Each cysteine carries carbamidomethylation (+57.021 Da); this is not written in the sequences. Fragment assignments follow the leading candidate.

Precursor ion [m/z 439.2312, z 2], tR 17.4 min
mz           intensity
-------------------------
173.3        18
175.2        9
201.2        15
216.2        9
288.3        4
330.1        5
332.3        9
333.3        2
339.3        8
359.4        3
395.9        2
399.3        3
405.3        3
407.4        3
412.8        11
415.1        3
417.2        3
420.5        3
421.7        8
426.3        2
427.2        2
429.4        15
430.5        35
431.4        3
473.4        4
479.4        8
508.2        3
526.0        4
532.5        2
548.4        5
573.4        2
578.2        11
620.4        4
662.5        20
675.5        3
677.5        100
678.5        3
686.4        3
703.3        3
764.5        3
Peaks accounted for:
mz,ion
677.5,y6
430.5,precursor-H2O++
173.3,a2
201.2,b2
175.2,y1
339.3,y6++
473.4,y4
288.3,y2
620.4,y5
405.3,b4
678.5,y6 isotope
686.4,b7-NH3
703.3,b7
359.4,y3
395.9,y7++
Proposed peptide: SLGM[Oxidation]NAIR [0.99]
Formula: C35H64N12O12S
Monoisotopic mass: 876.4487 Da

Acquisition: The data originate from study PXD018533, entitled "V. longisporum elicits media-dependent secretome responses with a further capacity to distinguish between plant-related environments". Species of origin: Verticillium longisporum. Sample details: strain: Vl43; material: culture supernatant (exoproteome); medium: simulated xylem medium; time: 4 days in test medium after 4 days pre-culture. Protease for the digest: trypsin. Instrument: LTQ Orbitrap Velos; fragmentation: CID. Fragments were measured at unit resolution, so match them within 0.5 m/z.